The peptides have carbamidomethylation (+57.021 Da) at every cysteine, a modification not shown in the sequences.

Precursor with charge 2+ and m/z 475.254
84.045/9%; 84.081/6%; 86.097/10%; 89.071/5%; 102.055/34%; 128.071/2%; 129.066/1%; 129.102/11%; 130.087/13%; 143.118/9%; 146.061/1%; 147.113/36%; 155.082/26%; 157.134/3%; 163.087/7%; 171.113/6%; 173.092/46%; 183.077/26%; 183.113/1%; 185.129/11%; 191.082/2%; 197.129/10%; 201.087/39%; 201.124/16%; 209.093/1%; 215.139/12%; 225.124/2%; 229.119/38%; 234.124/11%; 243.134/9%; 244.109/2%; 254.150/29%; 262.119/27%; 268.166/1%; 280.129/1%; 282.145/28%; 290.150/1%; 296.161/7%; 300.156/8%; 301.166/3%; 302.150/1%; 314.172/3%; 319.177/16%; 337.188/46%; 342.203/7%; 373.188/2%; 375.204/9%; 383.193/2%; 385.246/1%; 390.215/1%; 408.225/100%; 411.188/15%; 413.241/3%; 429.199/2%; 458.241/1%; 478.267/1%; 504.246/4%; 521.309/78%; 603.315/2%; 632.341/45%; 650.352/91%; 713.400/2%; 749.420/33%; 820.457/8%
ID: (ac)-KEEINFK, probability 0.99
Chemical formula: C43H68N10O14
Calculated mass: 948.4916 Da
Backbone bonds with an ion: 5 of 6
Observed mass: 948.493 Da
Order taken from the database: N5-F6
Peak labels: E-H2O immonium = 84.045 | K-NH3 immonium = 84.081 | L/I immonium = 86.097 | E immonium = 102.055 | y(1)-H2O = 129.102 | y(1)-NH3 = 130.087 | a(1) = 143.118 | y(1) = 147.113 | b(1) = 171.113 | int. EI-CO = 215.139 | int. EI-H2O = 225.124 | int. NF-CO = 234.124 | int. EI = 243.134 | int. NF = 262.119 | b(2)-H2O = 282.145 | b(2) = 300.156 | int. INF = 375.204 | y(3)-H2O = 390.215 | y(3) = 408.225 | b(3)-H2O = 411.188 | b(3) = 429.199 | int. EINF = 504.246 | y(4) = 521.309 | y(5)-H2O = 632.341 | y(5) = 650.352

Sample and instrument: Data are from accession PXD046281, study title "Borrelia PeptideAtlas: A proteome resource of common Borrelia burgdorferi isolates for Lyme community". The sample is from Borreliella burgdorferi. Conditions of this sample: run type: fraction series; strain: B31-5A4; extract: total proteome, high pH reversed-phase fractionation; fraction: fraction 11.